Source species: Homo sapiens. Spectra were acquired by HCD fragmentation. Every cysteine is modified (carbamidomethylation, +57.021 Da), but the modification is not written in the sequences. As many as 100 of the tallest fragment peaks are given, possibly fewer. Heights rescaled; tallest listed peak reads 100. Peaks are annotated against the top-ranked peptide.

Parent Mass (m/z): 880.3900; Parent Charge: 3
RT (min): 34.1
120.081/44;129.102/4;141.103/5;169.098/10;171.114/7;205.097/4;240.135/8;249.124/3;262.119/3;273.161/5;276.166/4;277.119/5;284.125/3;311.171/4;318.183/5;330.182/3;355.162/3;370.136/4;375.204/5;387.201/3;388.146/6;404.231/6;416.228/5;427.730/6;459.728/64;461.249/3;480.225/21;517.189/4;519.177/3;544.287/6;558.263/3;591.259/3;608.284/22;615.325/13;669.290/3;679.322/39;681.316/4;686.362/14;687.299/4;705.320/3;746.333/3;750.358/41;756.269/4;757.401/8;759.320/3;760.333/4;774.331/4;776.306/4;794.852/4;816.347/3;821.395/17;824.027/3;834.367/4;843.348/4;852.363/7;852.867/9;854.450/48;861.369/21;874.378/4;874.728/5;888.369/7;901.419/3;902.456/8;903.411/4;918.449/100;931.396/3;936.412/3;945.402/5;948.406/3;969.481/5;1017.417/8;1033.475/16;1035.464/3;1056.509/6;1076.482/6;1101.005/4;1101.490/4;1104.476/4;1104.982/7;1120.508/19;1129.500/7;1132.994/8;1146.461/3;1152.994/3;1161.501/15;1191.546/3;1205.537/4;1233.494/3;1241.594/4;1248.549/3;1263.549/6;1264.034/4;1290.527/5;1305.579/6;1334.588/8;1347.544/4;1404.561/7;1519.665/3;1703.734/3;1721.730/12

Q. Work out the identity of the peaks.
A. 120.081 immonium F, 141.103 internal PA-28, 169.098 internal PA, 171.114 b2, 205.097 internal GF, 240.135 internal PAA, 262.119 internal GFG, 276.166 y2, 284.125 internal DPA, 311.171 internal PAAA, 318.183 b3, 355.162 internal DPAA, 375.204 b4, 416.228 y4-64, 427.730 y9-64^2, 459.728 y9^2, 480.225 y4, 544.287 y5-64, 558.263 b7-18, 591.259 y5-17, 608.284 y5, 615.325 y6-64, 679.322 y6, 686.362 y7-64, 705.320 b8, 750.358 y7, 757.401 y8-64, 760.333 b16^2, 794.852 b17-18^2, 816.347 b9-18, 821.395 y8, 834.367 b9, 852.363 b18-18^2, 852.867 b18-18^2 M+1, 854.450 y9-64, 861.369 b18^2, 874.728 p-17^3, 901.419 y9-17, 903.411 y18^2, 918.449 y9, 936.412 b20-18^2, 948.406 b10, 969.481 y10-64, 1033.475 y10, 1056.509 y11-64, 1104.476 y22^2, 1104.982 y22^2 M+1, 1120.508 y11, 1129.500 y24-64^2, 1132.994 y23^2, 1152.994 y24-17^2, 1161.501 y24^2, 1191.546 y12, 1205.537 b12, 1241.594 y14-64, 1263.549 y26^2, 1305.579 y14, 1334.588 b13, 1519.665 b16, 1703.734 b18-18, 1721.730 b18

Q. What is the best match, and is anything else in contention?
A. LGFGGGSEENKEEGGASDPAAAQGM[+15.9949]TR
Estimated confidence: good

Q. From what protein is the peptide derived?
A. Complexin-4 (CPLX4, Q7Z7G2), residues 16 to 42.

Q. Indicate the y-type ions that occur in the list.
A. y2, y4, y5, y6, y7, y8, y9, y10, y11, y12, y14, y18, y22, y23, y24 and y26.